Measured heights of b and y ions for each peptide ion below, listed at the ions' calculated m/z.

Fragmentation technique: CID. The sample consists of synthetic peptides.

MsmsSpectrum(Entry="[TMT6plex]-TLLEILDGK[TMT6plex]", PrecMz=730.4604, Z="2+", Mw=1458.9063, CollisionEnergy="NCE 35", mz_array=[331.218, 376.276, 433.297, 444.302, 548.324, 557.386, 565.355, 661.408, 686.429, 774.492, 799.513, 903.535, 912.597, 1016.619, 1027.624, 1084.645, 1129.703], intensity_array=[10, 14, 100, 18, 25, 19, 1, 35, 47, 27, 35, 23, 13, 16, 100, 4, 13], annotation=["b(1)", "y(1)", "y(2)", "b(2)", "y(3)", "b(3)", "y(8)++", "y(4)", "b(4)", "y(5)", "b(5)", "y(6)", "b(6)", "y(7)", "b(7)", "b(8)", "y(8)"])

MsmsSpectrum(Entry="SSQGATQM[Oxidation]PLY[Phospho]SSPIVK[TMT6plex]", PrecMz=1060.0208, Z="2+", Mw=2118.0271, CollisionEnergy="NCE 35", mz_array=[360.151, 376.276, 431.188, 475.344, 532.236, 588.428, 608.333, 656.859, 660.295, 685.481, 730.377, 772.513, 794.406, 807.330, 844.930, 859.545, 880.449, 904.383, 908.960, 972.989, 1016.505, 1017.467, 1102.575, 1215.659, 1260.497, 1312.712, 1347.529, 1434.561, 1459.747, 1644.698, 1688.853, 1743.766, 1759.890, 1944.970], intensity_array=[1, 28, 1, 8, 1, 4, 2, 2, 3, 27, 8, 20, 4, 17, 12, 36, 5, 7, 9, 8, 15, 15, 13, 6, 8, 100, 4, 6, 19, 3, 2, 8, 2, 3], annotation=["b(4)", "y(1)", "b(5)", "y(2)", "b(6)", "y(3)", "y(8)++", "y(9)++", "b(7)", "y(4)", "y(10)++", "y(5)", "y(11)++", "b(8)", "y(12)++", "y(6)", "y(13)++", "b(9)", "y(14)++", "y(15)++", "y(16)++", "b(10)", "y(7)", "y(8)", "b(11)", "y(9)", "b(12)", "b(13)", "y(10)", "b(15)", "y(12)", "b(16)", "y(13)", "y(15)"])

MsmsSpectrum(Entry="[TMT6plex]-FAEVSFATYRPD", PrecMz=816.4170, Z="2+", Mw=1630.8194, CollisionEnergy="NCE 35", mz_array=[377.239, 387.199, 448.276, 550.262, 577.318, 592.783, 628.301, 651.310, 676.387, 701.372, 722.347, 749.898, 763.419, 869.415, 910.487, 956.447, 981.524, 1055.516, 1082.572, 1184.558, 1245.635, 1255.595, 1401.736], intensity_array=[19, 2, 13, 8, 48, 1, 4, 8, 25, 100, 12, 23, 25, 13, 12, 37, 24, 44, 16, 19, 3, 40, 2], annotation=["b(1)", "y(3)", "b(2)", "y(4)", "b(3)", "y(10)++", "y(11)++", "y(5)", "b(4)", "b(10)++", "y(6)", "b(11)++", "b(5)", "y(7)", "b(6)", "y(8)", "b(7)", "y(9)", "b(8)", "y(10)", "b(9)", "y(11)", "b(10)"])

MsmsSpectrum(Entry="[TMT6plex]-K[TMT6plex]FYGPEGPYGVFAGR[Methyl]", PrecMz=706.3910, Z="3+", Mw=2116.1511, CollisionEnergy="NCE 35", mz_array=[246.156, 294.218, 317.193, 367.752, 440.737, 449.284, 464.262, 469.248, 477.794, 526.321, 563.330, 582.296, 587.428, 590.842, 610.807, 619.353, 620.352, 667.879, 692.338, 734.497, 749.411, 765.872, 777.922, 783.415, 827.456, 880.468, 897.560, 900.990, 936.508, 937.489, 954.581, 965.019, 1066.532, 1163.584, 1180.677, 1220.606, 1237.698, 1383.669, 1530.738], intensity_array=[1, 13, 3, 33, 7, 57, 27, 2, 64, 9, 10, 13, 14, 98, 10, 100, 54, 16, 6, 11, 36, 2, 100, 13, 76, 62, 18, 33, 9, 99, 27, 22, 10, 18, 8, 25, 8, 6, 6], annotation=["y(2)", "b(1)++", "y(3)", "b(2)++", "y(8)++", "b(3)++", "y(4)", "y(9)++", "b(4)++", "b(5)++", "y(5)", "y(11)++", "b(1)", "b(6)++", "y(12)++", "b(7)++", "y(6)", "b(8)++", "y(13)++", "b(2)", "b(9)++", "y(14)++", "b(10)++", "y(7)", "b(11)++", "y(8)", "b(3)", "b(12)++", "b(13)++", "y(9)", "b(4)", "b(14)++", "y(10)", "y(11)", "b(6)", "y(12)", "b(7)", "y(13)", "y(14)"])

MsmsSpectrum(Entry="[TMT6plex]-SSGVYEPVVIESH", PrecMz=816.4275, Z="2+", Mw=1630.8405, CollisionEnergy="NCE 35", mz_array=[243.109, 317.202, 342.190, 372.151, 390.716, 404.234, 455.237, 461.256, 485.235, 536.769, 560.324, 584.304, 586.303, 614.814, 658.330, 683.372, 723.387, 780.425, 852.430, 909.468, 949.483, 1048.551, 1072.531, 1147.620, 1171.599, 1228.621, 1260.704, 1315.653, 1389.746, 1476.778], intensity_array=[11, 3, 2, 15, 1, 3, 2, 4, 26, 3, 20, 27, 3, 14, 12, 8, 30, 52, 100, 12, 5, 50, 10, 71, 1, 3, 47, 4, 53, 56], annotation=["y(2)", "b(1)", "y(6)++", "y(3)", "y(7)++", "b(2)", "y(8)++", "b(3)", "y(4)", "y(9)++", "b(4)", "y(5)", "y(10)++", "y(11)++", "y(12)++", "y(6)", "b(5)", "y(7)", "b(6)", "y(8)", "b(7)", "b(8)", "y(9)", "b(9)", "y(10)", "y(11)", "b(10)", "y(12)", "b(11)", "b(12)"])

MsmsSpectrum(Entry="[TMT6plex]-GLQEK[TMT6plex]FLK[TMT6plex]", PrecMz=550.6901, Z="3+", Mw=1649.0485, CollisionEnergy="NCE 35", mz_array=[188.642, 287.192, 376.276, 400.276, 489.360, 497.347, 507.821, 528.334, 561.868, 581.355, 625.897, 636.428, 637.897, 657.377, 682.439, 993.686, 1161.703], intensity_array=[3, 8, 33, 12, 22, 100, 43, 12, 17, 34, 31, 24, 40, 36, 21, 1, 1], annotation=["y(1)++", "b(1)", "y(1)", "b(2)", "y(2)", "y(4)++", "b(5)++", "b(3)", "y(5)++", "b(6)++", "y(6)++", "y(3)", "b(7)++", "b(4)", "y(7)++", "y(4)", "b(6)"])

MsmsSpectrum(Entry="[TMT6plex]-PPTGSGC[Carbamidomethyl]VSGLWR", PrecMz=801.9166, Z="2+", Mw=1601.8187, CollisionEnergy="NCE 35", mz_array=[327.223, 361.198, 439.221, 474.282, 511.248, 525.323, 531.304, 582.345, 590.282, 618.336, 638.809, 669.377, 717.404, 726.398, 877.435, 886.429, 934.456, 985.497, 1021.488, 1072.529, 1078.510, 1129.551, 1179.557, 1242.635, 1276.610, 1428.714], intensity_array=[7, 5, 1, 2, 4, 11, 9, 11, 1, 17, 7, 12, 9, 10, 7, 23, 13, 26, 11, 21, 24, 33, 14, 61, 100, 34], annotation=["b(1)", "y(2)", "y(7)++", "y(3)", "y(9)++", "b(3)", "y(4)", "b(4)", "y(11)++", "y(5)", "y(12)++", "b(5)", "y(6)", "b(6)", "y(7)", "b(7)", "y(8)", "b(8)", "y(9)", "b(9)", "y(10)", "b(10)", "y(11)", "b(11)", "y(12)", "b(12)"])

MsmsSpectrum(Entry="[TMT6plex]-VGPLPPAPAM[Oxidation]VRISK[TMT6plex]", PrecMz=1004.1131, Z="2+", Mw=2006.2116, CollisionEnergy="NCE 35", mz_array=[329.239, 376.276, 386.260, 463.308, 483.313, 576.392, 596.397, 609.366, 657.892, 693.450, 706.418, 716.421, 732.493, 772.963, 790.502, 811.487, 816.479, 831.561, 839.997, 861.540, 958.592, 978.597, 1029.629, 1049.634, 1146.687, 1176.665, 1217.724, 1314.776, 1411.829, 1431.834, 1544.918, 1621.966, 1631.950, 1678.988], intensity_array=[12, 9, 12, 5, 4, 4, 81, 2, 4, 4, 35, 9, 5, 27, 4, 7, 6, 9, 28, 33, 11, 7, 4, 1, 30, 2, 6, 9, 100, 2, 5, 12, 4, 23], annotation=["b(1)", "y(1)", "b(2)", "y(2)", "b(3)", "y(3)", "b(4)", "y(9)++", "y(10)++", "b(5)", "y(11)++", "b(12)++", "y(4)", "b(13)++", "b(6)", "y(13)++", "b(14)++", "y(5)", "y(14)++", "b(7)", "b(8)", "y(6)", "b(9)", "y(7)", "y(8)", "b(10)", "y(9)", "y(10)", "y(11)", "b(12)", "b(13)", "y(13)", "b(14)", "y(14)"])

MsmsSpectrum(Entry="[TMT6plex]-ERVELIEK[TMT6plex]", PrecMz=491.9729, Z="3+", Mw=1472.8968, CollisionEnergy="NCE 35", mz_array=[188.642, 258.161, 307.695, 309.705, 359.213, 372.216, 376.276, 428.758, 485.300, 505.318, 515.314, 549.821, 558.353, 614.382, 618.402, 731.486, 743.425, 856.509, 860.529, 959.597, 969.593, 1098.636], intensity_array=[2, 19, 5, 3, 10, 100, 52, 31, 24, 91, 2, 40, 52, 3, 40, 33, 3, 5, 3, 3, 3, 2], annotation=["y(1)++", "b(2)++", "b(3)++", "y(3)++", "b(1)", "b(4)++", "y(1)", "b(5)++", "b(6)++", "y(2)", "b(2)", "b(7)++", "y(7)++", "b(3)", "y(3)", "y(4)", "b(4)", "b(5)", "y(5)", "y(6)", "b(6)", "b(7)"])

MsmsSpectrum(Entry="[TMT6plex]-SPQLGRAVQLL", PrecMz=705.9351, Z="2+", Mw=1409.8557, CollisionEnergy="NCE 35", mz_array=[245.186, 317.202, 373.245, 414.255, 435.282, 470.282, 472.313, 519.817, 542.314, 543.350, 547.838, 583.846, 640.388, 655.398, 699.451, 712.419, 756.473, 868.520, 869.557, 997.615, 1038.626, 1094.668, 1166.684], intensity_array=[2, 24, 2, 1, 8, 5, 1, 7, 10, 3, 19, 68, 100, 37, 1, 2, 10, 2, 5, 2, 8, 62, 3], annotation=["y(2)", "b(1)", "y(3)", "b(2)", "y(8)++", "b(7)++", "y(4)", "b(8)++", "b(3)", "y(5)", "y(10)++", "b(9)++", "b(10)++", "b(4)", "y(6)", "b(5)", "y(7)", "b(6)", "y(8)", "y(9)", "b(8)", "y(10)", "b(9)"])

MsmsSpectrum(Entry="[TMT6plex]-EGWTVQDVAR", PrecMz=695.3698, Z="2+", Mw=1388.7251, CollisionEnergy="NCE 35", mz_array=[246.156, 344.193, 345.224, 359.213, 416.234, 460.251, 588.310, 602.314, 687.378, 703.361, 788.426, 802.430, 930.488, 974.505, 1031.527, 1045.515, 1144.584, 1215.621], intensity_array=[2, 1, 60, 17, 8, 4, 6, 19, 9, 15, 16, 24, 15, 8, 34, 100, 12, 15], annotation=["y(2)", "y(6)++", "y(3)", "b(1)", "b(2)", "y(4)", "y(5)", "b(3)", "y(6)", "b(4)", "y(7)", "b(5)", "b(6)", "y(8)", "y(9)", "b(7)", "b(8)", "b(9)"])

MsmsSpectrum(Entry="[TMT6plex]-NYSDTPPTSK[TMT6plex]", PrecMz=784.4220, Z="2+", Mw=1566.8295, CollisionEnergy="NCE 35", mz_array=[344.213, 376.276, 463.308, 507.276, 564.355, 594.308, 661.408, 709.335, 758.461, 810.383, 859.509, 907.436, 974.536, 1061.568, 1105.536, 1192.568, 1224.631], intensity_array=[8, 5, 6, 8, 4, 6, 14, 100, 62, 28, 70, 2, 5, 10, 2, 2, 6], annotation=["b(1)", "y(1)", "y(2)", "b(2)", "y(3)", "b(3)", "y(4)", "b(4)", "y(5)", "b(5)", "y(6)", "b(6)", "y(7)", "y(8)", "b(8)", "b(9)", "y(9)"])

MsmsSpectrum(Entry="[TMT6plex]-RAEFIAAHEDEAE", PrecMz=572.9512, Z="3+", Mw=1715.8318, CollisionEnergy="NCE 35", mz_array=[219.098, 293.679, 367.213, 423.755, 457.308, 459.274, 494.793, 563.322, 566.251, 627.843, 685.357, 729.269, 749.878, 785.397, 988.578], intensity_array=[2, 4, 2, 2, 100, 9, 22, 27, 7, 29, 36, 4, 31, 22, 4], annotation=["y(2)", "b(3)++", "b(4)++", "b(5)++", "b(2)", "b(6)++", "b(7)++", "b(8)++", "y(10)++", "b(9)++", "b(10)++", "y(6)", "b(11)++", "b(12)++", "b(7)"])